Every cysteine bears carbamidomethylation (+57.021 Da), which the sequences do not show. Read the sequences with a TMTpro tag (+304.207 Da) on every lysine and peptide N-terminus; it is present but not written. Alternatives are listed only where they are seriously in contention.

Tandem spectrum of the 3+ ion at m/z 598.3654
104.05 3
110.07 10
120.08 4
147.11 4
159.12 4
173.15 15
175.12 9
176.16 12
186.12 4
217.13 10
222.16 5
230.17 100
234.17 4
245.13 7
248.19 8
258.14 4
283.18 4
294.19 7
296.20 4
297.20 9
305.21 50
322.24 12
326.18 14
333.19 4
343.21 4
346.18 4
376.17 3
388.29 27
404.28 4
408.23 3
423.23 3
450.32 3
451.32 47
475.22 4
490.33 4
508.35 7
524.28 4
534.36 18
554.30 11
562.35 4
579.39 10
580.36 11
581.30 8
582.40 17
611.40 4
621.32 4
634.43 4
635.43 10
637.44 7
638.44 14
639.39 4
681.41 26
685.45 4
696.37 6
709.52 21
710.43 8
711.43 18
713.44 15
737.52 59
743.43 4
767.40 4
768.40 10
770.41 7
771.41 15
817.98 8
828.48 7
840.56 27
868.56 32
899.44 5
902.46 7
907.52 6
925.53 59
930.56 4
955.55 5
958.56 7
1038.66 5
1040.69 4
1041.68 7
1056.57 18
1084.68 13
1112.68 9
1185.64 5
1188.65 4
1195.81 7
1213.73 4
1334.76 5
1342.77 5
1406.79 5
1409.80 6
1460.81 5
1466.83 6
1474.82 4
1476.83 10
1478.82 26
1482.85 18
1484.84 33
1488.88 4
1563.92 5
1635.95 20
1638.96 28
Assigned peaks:
| m/z | ion |
|---|---|
| 451.32 | y1+ |
| 580.36 | y2+ |
| 681.41 | y3+ |
| 828.48 | y4+ |
| 925.53 | y5+ |
| 1056.57 | y6+ |
| 737.52 | b1+ |
| 868.56 | b2+ |
| 1112.68 | b4+ |
| 1213.73 | b5+ |
| 1342.77 | b6+ |
| 562.35 | y2-H2O+ |
| 907.52 | y5-H2O+ |
| 709.52 | a1+ |
| 840.56 | a2+ |
| 1084.68 | a4+ |
| 346.18 | internal PFT |
| 376.17 | internal MPF |
| 475.22 | internal PFTE |
| 104.05 | imm. M |
| 120.08 | imm. F |
| 305.21 | whole tag |
Best candidate: KMPFTEK
Reliability: confident, 99%
Also possible: none
Elemental formula: C64[13C]21H140N12[15N]6O20S | Cleavages seen: 6 of 6 | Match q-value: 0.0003 | Observed mass: 1792.074 Da

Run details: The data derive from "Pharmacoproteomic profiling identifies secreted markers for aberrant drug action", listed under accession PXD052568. The specimen is from Homo sapiens. Recorded for this sample: strain: HepaRG. Proteolysis was carried out with trypsin.